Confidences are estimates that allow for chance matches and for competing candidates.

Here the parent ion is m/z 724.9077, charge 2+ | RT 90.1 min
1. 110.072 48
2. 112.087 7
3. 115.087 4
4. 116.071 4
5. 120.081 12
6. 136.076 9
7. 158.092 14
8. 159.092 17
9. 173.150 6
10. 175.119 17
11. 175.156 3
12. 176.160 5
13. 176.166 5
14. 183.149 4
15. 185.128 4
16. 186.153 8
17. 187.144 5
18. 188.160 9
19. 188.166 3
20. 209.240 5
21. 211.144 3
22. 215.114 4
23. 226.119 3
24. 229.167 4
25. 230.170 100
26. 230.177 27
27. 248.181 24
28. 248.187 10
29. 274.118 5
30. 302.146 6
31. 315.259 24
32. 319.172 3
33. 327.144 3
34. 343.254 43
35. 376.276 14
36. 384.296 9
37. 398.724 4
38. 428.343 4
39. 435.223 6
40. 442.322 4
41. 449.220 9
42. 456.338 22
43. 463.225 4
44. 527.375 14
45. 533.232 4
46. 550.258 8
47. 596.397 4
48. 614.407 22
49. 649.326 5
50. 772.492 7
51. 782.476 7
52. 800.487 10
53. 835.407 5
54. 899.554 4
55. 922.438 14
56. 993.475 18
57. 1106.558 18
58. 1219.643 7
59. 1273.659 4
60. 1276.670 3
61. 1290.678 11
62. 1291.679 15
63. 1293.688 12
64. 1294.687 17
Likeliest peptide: (tmt)-LLASWVSGSSGR - secure
Mods: a TMT 6/10/11-plex tag on the N-terminus | Precursor mass error: +1.5 ppm | Backbone bonds with an ion: 9 of 11 | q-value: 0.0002 | Protein's organism: Homo sapiens
Assigned peaks: 175.119 (y1 +R) | 319.172 (y3 +SG) | 463.225 (y5 +GS) | 550.258 (y6 +S) | 649.326 (y7 +V) | 835.407 (y8 +W) | 922.438 (y9 +S) | 993.475 (y10 +A) | 1106.558 (y11 +L) | 343.254 (b1 +(tmt)-L) | 456.338 (b2 +L) | 527.375 (b3 +A) | 614.407 (b4 +S) | 800.487 (b5 +W) | 899.554 (b6 +V) | 158.092 (y1-NH3) | 215.114 (y2-NH3) | 302.146 (y3-NH3) | 533.232 (y6-NH3) | 596.397 (b4-H2O) | 782.476 (b5-H2O) | 315.259 (a1) | 428.343 (a2) | 772.492 (a5) | 112.087 (imm R-NH3) | 159.092 (imm W) | 230.170 (cleaved tag)

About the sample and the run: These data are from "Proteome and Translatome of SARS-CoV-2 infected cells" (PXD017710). The material is from Homo sapiens. Sample details: run type: fraction series; material: cells; fraction: 8. Proteolysis: trypsin. Spectra were acquired by HCD fragmentation; the instrument was Q Exactive HF.